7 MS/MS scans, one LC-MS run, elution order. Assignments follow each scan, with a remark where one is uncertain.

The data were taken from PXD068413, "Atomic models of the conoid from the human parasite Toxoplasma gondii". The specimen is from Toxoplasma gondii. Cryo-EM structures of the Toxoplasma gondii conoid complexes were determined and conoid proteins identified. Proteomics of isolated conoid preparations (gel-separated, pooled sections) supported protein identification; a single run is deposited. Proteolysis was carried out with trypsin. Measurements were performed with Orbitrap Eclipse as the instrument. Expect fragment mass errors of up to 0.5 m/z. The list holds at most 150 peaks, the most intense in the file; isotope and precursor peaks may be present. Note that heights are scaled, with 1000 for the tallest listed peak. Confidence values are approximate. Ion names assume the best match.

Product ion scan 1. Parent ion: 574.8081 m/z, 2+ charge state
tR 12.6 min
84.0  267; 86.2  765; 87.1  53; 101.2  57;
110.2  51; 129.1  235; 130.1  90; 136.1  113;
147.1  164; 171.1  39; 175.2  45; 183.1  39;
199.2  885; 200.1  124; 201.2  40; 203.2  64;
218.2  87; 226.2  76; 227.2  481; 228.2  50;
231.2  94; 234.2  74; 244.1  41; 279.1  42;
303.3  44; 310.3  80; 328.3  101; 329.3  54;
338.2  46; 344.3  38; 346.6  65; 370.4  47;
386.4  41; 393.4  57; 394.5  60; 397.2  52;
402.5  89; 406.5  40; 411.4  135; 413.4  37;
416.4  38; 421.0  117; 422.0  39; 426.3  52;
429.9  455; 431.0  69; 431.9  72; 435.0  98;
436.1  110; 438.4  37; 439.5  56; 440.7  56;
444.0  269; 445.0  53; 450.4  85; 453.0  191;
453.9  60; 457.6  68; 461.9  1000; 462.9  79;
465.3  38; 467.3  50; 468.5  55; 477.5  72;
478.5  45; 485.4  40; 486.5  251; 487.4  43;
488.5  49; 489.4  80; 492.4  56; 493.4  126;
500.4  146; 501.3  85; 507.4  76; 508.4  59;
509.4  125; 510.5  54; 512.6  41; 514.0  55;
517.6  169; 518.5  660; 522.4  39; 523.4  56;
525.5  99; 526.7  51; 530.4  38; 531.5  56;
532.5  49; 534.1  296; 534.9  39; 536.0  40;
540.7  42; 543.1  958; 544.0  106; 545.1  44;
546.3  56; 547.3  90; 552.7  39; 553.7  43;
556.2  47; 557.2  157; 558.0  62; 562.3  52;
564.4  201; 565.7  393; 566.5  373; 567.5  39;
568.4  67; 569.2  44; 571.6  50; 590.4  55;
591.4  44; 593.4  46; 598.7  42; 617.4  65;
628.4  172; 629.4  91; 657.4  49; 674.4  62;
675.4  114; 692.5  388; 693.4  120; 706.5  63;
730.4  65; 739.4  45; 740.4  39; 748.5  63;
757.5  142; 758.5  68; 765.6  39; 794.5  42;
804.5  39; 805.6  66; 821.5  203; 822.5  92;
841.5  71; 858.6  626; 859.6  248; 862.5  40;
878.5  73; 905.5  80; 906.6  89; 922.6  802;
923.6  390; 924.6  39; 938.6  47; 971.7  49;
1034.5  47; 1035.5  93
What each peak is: 147.1 (y1+), 303.3 (y2+), 450.4 (y3+), 564.4 (y4+), 692.5 (y5+), 821.5 (y6+), 411.4 (y6++), 922.6 (y7+), 461.9 (y7++), 1035.5 (y8+), 518.5 (y8++), 227.2 (b2+), 328.3 (b3+), 129.1 (y1-H2O+), 547.3 (y4-NH3+), 675.4 (y5-NH3+), 905.5 (y7-NH3+), 310.3 (b3-H2O+), 199.2 (a2+), 565.7 (precursor-H2O++), 693.4 (y5+ isotope), 822.5 (y6+ isotope), 923.6 (y7+ isotope)
Proposed sequence: LLTEQNM[+15.9949]RK
P(correct): 0.95
PTMs: oxidation on M7; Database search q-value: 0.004; Protein: Alba 1 (TGME49_221380, S8GTT2); Order not fixed by the main ion series: none

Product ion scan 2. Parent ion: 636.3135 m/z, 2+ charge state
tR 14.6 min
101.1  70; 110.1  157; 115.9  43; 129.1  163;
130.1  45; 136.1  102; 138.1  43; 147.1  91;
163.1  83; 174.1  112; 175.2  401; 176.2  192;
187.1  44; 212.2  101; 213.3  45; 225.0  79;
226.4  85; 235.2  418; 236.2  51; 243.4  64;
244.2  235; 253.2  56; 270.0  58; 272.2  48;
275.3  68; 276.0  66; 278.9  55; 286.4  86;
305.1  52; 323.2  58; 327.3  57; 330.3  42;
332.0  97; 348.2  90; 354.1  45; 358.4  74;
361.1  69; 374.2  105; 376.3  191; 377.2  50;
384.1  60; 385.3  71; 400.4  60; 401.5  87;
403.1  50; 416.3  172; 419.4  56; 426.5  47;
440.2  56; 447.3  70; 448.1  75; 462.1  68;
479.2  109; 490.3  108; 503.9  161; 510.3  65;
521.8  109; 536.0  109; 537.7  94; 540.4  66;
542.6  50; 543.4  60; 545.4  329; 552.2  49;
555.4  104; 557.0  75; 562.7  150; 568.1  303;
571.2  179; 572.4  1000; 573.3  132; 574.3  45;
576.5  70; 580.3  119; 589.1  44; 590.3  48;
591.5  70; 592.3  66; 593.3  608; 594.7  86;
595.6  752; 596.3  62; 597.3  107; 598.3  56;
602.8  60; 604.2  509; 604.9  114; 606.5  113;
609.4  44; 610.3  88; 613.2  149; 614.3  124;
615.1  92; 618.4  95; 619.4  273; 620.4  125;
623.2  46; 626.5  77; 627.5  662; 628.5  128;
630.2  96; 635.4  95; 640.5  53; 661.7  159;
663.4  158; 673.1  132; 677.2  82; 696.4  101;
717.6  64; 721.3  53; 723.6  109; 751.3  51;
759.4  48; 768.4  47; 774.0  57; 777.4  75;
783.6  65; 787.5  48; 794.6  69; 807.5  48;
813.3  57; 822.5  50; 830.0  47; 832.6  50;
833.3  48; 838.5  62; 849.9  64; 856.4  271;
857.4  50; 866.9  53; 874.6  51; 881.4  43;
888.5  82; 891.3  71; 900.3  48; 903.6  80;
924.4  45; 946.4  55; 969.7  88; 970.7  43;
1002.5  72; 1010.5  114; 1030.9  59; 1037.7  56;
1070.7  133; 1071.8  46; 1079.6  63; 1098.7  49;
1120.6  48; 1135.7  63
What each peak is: 147.1 (y1+), 244.2 (y2+), 663.4 (y6+), 777.4 (y7+), 924.4 (y8+), 568.1 (y10++), 235.2 (b2+), 348.2 (b3+), 609.4 (b5+), 751.3 (b7+), 129.1 (y1-H2O+), 330.3 (b3-H2O+), 1010.5 (b9-H2O+), 627.5 (precursor-H2O++), 136.1 (imm Y)
Proposed sequence: HPIM[+15.9949]NAAYNPK
P(correct): 0.95
PTMs: oxidation on M4; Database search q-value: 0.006; Protein: Dihydrolipoamide acetyltransferase component of pyruvate dehydrogenase complex (PDHE2, S8GMY7); Order not fixed by the main ion series: Y8-N9

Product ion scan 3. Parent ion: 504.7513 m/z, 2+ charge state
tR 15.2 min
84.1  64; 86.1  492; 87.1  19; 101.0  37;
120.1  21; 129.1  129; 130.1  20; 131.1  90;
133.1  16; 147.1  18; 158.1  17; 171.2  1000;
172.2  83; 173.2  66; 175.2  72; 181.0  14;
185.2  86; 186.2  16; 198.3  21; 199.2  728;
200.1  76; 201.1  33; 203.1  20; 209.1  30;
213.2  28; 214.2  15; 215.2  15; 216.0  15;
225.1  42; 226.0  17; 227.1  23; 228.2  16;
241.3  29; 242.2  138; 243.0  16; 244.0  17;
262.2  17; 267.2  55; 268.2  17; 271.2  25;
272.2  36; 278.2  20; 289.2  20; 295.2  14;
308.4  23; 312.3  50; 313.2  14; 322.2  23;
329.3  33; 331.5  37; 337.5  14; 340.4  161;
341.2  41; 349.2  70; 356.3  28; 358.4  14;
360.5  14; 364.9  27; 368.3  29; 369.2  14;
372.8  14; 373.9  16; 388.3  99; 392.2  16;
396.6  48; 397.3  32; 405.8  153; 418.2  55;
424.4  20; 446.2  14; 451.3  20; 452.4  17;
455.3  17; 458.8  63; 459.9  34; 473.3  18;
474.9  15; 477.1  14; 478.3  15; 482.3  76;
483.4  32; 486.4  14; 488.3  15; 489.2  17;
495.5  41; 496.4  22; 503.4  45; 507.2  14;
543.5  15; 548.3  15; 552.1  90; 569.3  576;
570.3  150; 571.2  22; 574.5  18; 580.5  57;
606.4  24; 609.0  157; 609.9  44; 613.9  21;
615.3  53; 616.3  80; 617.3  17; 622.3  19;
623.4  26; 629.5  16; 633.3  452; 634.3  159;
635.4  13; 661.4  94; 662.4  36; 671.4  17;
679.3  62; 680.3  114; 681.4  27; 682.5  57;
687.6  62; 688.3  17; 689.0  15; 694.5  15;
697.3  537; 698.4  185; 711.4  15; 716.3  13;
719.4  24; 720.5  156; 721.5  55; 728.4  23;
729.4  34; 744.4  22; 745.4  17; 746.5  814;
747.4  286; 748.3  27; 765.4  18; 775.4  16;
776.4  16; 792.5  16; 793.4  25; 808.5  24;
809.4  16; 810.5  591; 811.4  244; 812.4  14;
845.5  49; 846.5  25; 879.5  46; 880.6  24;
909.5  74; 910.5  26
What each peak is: 175.2 (y1+), 322.2 (y2+), 482.3 (y3+), 569.3 (y4+), 697.3 (y5+), 810.5 (y6+), 405.8 (y6++), 909.5 (y7+), 199.2 (b2+), 312.3 (b3+), 679.3 (y5-H2O+), 680.3 (y5-NH3+), 340.4 (y5-H2O++), 793.4 (y6-NH3+), 171.2 (a2+), 86.1 (imm L/I), 483.4 (y3+ isotope), 570.3 (y4+ isotope), 681.4 (y5-NH3+ isotope), 698.4 (y5+ isotope), 811.4 (y6+ isotope), 910.5 (y7+ isotope)
Proposed sequence: VVIQSC[+57.0215]M[+15.9949]R
P(correct): 0.95
PTMs: carbamidomethylation on C6 and oxidation on M7; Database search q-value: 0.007; Protein: Myosin H (TGME49_243250, A0A125YQD4); Order not fixed by the main ion series: none

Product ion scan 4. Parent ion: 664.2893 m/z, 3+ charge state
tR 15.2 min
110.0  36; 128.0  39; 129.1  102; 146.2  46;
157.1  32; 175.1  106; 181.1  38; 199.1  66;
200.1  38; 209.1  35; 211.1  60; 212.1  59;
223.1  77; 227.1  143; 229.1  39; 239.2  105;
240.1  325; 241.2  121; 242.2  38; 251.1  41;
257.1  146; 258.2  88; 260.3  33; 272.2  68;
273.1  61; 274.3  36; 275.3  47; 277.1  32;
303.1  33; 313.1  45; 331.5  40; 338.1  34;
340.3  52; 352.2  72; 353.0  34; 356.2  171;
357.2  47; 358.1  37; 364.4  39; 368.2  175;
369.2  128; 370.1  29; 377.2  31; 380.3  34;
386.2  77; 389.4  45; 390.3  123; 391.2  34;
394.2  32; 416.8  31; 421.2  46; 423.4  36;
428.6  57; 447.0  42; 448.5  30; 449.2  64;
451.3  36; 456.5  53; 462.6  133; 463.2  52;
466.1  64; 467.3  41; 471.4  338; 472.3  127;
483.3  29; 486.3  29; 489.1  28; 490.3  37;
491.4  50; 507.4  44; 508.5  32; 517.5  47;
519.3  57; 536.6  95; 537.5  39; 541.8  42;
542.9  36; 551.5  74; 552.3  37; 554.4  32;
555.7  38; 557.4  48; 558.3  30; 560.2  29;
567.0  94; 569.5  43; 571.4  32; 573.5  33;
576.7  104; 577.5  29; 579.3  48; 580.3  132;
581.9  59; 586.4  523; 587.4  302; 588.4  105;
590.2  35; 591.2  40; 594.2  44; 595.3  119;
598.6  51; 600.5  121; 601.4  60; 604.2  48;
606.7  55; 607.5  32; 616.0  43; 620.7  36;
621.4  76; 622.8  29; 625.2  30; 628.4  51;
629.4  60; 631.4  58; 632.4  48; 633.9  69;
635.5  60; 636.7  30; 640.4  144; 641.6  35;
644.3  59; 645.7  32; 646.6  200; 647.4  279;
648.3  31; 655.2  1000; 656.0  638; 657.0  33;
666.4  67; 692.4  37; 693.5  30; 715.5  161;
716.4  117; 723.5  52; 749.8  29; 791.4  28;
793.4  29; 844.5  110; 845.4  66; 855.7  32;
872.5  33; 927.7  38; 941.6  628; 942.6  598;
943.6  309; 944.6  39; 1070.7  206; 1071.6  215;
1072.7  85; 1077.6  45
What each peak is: no ion series assigned
Proposed sequence: no confident match

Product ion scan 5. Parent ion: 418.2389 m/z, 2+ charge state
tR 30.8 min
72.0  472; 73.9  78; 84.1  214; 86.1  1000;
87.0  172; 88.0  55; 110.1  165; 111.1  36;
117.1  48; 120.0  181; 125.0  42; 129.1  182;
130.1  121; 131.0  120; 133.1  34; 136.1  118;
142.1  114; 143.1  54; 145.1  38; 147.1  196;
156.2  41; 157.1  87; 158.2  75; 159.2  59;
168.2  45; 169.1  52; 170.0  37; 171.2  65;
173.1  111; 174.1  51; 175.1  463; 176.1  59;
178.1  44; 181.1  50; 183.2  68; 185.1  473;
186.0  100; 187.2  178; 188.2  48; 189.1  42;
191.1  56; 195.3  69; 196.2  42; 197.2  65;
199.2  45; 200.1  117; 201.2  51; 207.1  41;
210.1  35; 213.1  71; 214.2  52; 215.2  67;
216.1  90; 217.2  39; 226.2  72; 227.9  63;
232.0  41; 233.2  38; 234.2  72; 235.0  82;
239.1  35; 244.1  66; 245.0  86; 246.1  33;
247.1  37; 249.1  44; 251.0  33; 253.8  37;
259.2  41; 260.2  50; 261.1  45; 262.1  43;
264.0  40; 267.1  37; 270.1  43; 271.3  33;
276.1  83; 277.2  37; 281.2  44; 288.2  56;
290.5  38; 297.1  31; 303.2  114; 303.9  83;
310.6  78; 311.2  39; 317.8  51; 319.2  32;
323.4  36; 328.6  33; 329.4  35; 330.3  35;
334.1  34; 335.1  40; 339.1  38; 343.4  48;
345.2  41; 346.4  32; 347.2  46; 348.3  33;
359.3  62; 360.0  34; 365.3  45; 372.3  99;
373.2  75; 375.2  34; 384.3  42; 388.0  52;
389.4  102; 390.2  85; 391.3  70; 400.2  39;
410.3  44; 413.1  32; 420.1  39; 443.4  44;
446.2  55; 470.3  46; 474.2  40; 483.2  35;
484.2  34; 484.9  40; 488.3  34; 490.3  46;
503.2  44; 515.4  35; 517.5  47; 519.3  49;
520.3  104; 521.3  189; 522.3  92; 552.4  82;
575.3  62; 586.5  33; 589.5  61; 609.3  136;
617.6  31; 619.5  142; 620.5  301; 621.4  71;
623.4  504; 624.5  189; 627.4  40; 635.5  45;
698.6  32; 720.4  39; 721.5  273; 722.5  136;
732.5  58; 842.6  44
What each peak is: no ion series assigned
Proposed sequence: not identified

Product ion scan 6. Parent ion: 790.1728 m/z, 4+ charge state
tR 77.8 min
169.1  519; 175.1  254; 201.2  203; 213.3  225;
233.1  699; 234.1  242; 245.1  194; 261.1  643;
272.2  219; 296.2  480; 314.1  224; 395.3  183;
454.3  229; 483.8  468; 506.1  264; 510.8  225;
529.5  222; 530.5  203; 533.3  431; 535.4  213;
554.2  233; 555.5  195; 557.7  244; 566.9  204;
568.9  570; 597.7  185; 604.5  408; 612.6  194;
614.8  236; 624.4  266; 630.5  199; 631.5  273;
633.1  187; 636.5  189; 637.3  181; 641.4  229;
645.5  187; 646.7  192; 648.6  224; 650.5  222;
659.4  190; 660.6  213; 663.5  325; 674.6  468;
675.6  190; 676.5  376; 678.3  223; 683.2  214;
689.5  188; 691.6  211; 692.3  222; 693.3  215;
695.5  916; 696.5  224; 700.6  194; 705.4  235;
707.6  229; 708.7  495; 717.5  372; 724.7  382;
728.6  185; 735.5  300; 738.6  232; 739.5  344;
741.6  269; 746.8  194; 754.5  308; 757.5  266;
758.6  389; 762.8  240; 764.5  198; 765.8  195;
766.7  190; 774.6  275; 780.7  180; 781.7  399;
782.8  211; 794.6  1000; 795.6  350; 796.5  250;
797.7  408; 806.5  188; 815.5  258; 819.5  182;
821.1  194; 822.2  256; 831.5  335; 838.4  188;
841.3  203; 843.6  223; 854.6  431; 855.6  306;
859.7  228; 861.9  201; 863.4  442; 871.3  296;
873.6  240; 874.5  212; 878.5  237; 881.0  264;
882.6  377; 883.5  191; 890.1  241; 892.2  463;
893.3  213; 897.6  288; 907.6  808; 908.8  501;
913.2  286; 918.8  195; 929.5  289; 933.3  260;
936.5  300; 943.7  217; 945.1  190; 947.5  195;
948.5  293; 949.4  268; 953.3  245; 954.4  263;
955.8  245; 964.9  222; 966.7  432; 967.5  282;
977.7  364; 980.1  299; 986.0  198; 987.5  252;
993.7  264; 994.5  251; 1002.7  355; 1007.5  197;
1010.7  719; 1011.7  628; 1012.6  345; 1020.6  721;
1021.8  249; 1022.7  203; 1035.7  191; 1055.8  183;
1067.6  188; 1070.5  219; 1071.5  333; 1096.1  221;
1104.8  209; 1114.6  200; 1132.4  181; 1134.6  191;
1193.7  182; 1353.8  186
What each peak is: no ion series assigned
Proposed sequence: none found

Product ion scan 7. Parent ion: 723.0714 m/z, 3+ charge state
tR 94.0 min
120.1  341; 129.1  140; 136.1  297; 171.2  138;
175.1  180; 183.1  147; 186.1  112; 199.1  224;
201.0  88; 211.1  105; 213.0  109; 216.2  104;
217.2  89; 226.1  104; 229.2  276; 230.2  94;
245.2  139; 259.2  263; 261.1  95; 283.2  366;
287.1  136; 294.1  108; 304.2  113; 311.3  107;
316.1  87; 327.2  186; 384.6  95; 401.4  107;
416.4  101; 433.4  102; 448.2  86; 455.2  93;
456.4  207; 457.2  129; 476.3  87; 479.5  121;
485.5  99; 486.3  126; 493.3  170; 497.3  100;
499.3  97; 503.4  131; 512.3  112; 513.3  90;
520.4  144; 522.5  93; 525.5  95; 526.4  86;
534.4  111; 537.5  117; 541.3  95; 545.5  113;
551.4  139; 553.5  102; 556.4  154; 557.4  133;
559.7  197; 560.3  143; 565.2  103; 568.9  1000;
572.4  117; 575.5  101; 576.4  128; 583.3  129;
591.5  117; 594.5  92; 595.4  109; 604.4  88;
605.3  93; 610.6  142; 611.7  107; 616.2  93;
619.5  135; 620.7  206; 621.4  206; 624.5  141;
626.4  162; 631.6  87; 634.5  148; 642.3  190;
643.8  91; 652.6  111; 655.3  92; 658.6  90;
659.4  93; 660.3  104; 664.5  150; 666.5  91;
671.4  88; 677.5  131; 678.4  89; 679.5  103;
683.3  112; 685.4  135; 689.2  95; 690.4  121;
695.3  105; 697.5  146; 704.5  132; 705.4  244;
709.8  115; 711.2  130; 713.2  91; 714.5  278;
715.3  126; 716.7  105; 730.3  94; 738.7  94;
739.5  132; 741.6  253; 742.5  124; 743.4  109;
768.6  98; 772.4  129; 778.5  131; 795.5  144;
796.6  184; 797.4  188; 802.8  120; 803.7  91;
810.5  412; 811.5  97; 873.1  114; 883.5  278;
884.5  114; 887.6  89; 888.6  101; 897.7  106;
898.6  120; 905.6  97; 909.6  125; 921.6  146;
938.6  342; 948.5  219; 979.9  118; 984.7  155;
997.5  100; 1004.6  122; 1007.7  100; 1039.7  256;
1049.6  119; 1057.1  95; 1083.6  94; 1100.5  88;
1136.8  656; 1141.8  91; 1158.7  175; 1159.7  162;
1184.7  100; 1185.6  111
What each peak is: no ion series assigned
Proposed sequence: unassigned